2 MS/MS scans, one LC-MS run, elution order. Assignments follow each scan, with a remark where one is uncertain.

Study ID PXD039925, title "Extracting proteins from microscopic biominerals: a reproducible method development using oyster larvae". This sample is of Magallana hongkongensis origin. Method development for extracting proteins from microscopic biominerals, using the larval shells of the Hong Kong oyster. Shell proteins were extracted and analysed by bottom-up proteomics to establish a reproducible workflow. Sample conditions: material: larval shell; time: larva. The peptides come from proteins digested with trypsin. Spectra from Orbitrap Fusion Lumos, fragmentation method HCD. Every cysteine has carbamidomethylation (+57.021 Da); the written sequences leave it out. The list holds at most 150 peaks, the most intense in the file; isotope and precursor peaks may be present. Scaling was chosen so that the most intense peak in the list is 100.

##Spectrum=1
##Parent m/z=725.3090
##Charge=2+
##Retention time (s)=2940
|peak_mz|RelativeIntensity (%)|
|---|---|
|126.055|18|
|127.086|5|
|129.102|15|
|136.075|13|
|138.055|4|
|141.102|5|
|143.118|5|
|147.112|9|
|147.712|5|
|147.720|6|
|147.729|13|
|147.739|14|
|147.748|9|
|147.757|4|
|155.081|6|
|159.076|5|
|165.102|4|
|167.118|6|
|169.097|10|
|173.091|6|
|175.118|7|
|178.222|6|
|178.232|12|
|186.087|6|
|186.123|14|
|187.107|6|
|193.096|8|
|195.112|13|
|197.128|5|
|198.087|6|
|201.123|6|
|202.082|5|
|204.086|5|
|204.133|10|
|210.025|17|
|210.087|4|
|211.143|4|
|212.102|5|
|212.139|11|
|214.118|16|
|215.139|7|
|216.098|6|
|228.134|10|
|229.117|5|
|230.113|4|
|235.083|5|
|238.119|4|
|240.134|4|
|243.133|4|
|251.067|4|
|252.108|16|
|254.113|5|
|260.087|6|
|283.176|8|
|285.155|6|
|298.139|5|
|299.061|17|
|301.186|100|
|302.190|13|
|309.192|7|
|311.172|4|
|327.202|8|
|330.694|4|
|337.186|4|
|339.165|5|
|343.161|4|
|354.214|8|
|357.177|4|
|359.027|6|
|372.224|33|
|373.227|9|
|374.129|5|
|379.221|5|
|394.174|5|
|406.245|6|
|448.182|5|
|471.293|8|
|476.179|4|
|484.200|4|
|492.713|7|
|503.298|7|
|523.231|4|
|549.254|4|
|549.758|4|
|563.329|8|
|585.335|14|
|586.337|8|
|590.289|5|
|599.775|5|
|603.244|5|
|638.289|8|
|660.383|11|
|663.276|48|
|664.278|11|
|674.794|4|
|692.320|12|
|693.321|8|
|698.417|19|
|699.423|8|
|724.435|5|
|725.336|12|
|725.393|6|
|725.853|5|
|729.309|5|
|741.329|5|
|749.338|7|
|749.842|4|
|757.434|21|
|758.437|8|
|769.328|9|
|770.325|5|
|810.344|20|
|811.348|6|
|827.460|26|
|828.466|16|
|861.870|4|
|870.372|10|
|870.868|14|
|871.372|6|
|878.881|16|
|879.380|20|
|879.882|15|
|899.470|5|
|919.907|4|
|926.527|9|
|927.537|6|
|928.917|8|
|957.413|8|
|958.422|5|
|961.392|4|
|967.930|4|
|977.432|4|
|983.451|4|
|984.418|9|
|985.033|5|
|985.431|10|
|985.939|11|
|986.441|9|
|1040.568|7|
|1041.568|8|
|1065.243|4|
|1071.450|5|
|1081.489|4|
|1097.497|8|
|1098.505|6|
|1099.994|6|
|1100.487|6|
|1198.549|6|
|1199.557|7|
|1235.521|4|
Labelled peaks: 147.112 [y1 +K]; 394.174 [y3 +CS]; 663.276 [y6 +PGD]; 810.344 [y7 +F]; 957.413 [y8 +F]; 1071.450 [y9 +N]; 159.076 [b2 +GT]; 216.098 [b3 +G]; 129.102 [y1-H2O]; 198.087 [b3-H2O]; 476.179 [b5-NH3]; 769.328 [b7-H2O]; 136.075 [imm(Y)]; 664.278 [y6 13C]; 770.325 [b7-H2O 13C]; 811.348 [y7 13C]; 958.422 [y8 13C]
Proposed sequence: GTGYNFFPGDCSK, 90%
Modified residues: only the fixed ones
Chemical formula: C64H88N16O21S
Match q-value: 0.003
Measured neutral mass: 1448.603 Da
Likely interfering peptide: NHKEEMSQLTGQNSGDVNVEINVAPGK (4+), giving 204.133 [y2]; 252.108 [b2]; 301.186 [y3]; 372.224 [y4]; 471.293 [y5]; 585.335 [y6]; 638.289 [b5]; 698.417 [y7]; 827.460 [y8]; 926.527 [y9]; 984.418 [b8]; 1040.568 [y10]; 1097.497 [b9]; 1198.549 [b10]

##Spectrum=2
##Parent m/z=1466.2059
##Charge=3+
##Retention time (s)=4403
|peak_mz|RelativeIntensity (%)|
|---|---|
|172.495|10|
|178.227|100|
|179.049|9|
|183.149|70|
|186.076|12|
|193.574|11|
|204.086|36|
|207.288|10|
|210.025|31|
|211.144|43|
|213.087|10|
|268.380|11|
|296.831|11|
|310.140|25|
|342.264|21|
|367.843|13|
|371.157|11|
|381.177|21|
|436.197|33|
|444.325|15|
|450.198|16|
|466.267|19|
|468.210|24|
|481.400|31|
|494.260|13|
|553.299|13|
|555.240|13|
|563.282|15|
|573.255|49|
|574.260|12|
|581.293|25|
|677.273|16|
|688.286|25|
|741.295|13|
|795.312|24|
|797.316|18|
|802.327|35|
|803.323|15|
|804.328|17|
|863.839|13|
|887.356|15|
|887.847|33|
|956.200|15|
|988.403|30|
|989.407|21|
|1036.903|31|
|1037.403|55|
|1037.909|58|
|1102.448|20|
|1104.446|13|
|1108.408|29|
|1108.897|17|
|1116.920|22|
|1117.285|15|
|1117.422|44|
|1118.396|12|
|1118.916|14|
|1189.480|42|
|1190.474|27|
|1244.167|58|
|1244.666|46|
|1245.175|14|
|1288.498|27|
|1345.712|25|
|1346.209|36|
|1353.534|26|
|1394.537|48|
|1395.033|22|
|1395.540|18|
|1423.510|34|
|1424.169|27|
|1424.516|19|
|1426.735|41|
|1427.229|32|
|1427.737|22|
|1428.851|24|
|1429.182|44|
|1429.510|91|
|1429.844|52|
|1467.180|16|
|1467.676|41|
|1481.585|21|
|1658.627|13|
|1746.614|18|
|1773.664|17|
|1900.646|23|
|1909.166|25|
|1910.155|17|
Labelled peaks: none made
Proposed sequence: no reliable match
Measured neutral mass: 4395.596 Da